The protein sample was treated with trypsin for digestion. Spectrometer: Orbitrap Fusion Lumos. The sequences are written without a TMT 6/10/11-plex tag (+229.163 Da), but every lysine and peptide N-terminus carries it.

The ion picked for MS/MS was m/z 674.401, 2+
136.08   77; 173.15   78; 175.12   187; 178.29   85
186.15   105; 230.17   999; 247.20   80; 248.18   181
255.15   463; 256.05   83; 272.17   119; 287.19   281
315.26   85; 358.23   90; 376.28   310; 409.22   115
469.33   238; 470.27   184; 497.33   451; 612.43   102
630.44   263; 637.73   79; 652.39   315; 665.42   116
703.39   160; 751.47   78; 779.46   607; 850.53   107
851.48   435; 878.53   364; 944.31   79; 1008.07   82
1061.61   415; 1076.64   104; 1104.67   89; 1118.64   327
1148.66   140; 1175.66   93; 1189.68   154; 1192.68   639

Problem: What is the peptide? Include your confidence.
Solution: GPLPANVPTPR [99%]

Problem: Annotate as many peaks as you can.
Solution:
| m/z | ion |
|---|---|
| 175.12 | y1 |
| 272.17 | y2 |
| 470.27 | y4 |
| 851.48 | y8 |
| 1061.61 | y10 |
| 287.19 | b1 |
| 497.33 | b3 |
| 665.42 | b5 |
| 779.46 | b6 |
| 878.53 | b7 |
| 1076.64 | b9 |
| 255.15 | y2-NH3 |
| 469.33 | a3 |
| 751.47 | a6 |
| 850.53 | a7 |
| 230.17 | tag ion |

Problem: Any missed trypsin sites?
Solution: There are none.